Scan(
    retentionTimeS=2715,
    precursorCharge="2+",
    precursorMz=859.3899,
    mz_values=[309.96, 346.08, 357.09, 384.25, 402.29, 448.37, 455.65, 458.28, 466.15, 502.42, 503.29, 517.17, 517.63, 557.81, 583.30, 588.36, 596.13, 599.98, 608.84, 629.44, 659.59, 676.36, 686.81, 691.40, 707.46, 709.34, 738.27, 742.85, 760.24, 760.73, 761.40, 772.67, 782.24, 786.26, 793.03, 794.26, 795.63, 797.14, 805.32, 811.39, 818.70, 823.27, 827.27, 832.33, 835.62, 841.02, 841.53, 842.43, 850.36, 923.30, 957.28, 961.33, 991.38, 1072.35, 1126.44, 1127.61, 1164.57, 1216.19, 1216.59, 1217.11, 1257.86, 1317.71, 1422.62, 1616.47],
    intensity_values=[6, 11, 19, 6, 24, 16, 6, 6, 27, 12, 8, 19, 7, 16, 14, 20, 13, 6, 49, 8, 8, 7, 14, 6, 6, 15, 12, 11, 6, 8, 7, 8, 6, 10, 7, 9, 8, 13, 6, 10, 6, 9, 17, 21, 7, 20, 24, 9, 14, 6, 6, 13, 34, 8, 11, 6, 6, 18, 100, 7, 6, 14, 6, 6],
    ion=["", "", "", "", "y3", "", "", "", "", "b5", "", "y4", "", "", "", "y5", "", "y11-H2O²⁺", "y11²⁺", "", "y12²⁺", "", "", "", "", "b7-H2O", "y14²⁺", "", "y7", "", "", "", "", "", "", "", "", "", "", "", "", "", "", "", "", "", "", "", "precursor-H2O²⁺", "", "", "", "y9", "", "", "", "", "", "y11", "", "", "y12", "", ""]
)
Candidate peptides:
1. ELGTTPQC(cam)AGDADVQR: 0.99
Elemental formula: C68H112N22O28S
Theoretical neutral mass: 1716.7737 Da
Error: -4.9 ppm
Bonds covered: 8 of 15
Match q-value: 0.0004
Taxon: Prymnesium parvum
Residues whose order the peaks leave open: E1-L2, G3-T4, P6-Q7, C8-A9, G10-D11, V14-R16

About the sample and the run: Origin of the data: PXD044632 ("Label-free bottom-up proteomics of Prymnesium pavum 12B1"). The sample material stems from Prymnesium parvum. Sample details: strain: 12B1; material: lyophilized cell pellet; extract: tryptic peptides (urea/SDS lysate). Digestion protease: trypsin. Instrument used: Orbitrap Fusion. Fragmentation used: CID. The fragment scans are low resolution (about ±0.5 m/z).